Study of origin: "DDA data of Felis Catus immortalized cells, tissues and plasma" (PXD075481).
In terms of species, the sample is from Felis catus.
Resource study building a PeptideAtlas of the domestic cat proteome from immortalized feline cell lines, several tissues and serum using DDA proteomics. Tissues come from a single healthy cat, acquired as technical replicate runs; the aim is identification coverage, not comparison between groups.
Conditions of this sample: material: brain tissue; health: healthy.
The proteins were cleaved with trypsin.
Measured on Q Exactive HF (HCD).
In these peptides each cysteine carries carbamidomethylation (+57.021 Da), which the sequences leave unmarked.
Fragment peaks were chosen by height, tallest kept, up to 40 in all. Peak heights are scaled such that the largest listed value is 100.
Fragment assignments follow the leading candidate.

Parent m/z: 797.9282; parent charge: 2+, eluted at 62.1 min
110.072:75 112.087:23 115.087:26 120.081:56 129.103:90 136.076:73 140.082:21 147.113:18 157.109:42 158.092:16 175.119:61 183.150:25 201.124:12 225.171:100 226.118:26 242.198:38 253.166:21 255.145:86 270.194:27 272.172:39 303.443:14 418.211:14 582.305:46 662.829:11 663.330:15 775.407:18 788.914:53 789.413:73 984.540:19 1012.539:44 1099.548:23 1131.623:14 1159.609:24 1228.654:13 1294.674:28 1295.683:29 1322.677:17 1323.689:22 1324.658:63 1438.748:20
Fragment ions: 112.087 R-17 immonium, 120.081 F immonium, 136.076 Y immonium, 157.109 y1-18, 158.092 y1-17, 175.119 y1, 201.124 LS internal, 226.118 PQ internal, 242.198 a2, 253.166 b2-17, 255.145 y2-17, 270.194 b2, 272.172 y2, 418.211 y3-17, 582.305 y4, 662.829 y11^2, 663.330 y11^2 iso1, 788.914 parent-17^2, 789.413 parent-17^2 iso1, 1012.539 b9, 1099.548 y9, 1131.623 a10, 1159.609 b10, 1294.674 a11, 1295.683 a11 iso1, 1322.677 b11, 1323.689 b11 iso1, 1324.658 y11
Putative IDs:
1. RIPQSTLSEFYPR via the M+1 peak	90%
Chemical formula: C72H112N20O21 | Order taken from the database: R1-I2, P3-Q4, S5-E9